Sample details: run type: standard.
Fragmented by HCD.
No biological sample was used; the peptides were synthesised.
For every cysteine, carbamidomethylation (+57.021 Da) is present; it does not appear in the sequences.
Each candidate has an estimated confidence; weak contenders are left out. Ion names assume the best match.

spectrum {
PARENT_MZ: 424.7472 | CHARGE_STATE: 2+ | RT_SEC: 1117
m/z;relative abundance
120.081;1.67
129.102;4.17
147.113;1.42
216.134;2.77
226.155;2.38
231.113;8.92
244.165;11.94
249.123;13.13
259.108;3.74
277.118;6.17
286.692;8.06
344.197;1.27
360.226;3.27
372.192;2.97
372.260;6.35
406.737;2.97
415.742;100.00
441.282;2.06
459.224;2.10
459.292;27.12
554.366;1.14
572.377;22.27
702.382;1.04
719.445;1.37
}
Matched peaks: 415.74 -> p-H2O++, 459.29 -> y4+, 572.38 -> y5+, 249.12 -> a2+, 244.17 -> y2+, 286.69 -> y5++, 372.26 -> y3+, 277.12 -> b2+, 129.10 -> y1-H2O+, 259.11 -> b2-H2O+, 360.23 -> y6++, 372.19 -> b3-H2O+, 216.13 -> internal SK, 226.16 -> y2-H2O+, 459.22 -> b4-H2O+, 441.28 -> y4-H2O+, 120.08 -> immonium F, 147.11 -> y1+, 719.45 -> y6+, 554.37 -> y5-H2O+, 702.38 -> b6+
Peptide: EFLSKPK
Confidence in the match: high
PTMs: none; Formula: C40H65N9O11; Calculated monoisotopic mass: 847.4804 Da; Intensity explained: 94%; Bond coverage: 6 of 6; Precursor neutral mass: 847.480 Da; Order taken from the database: none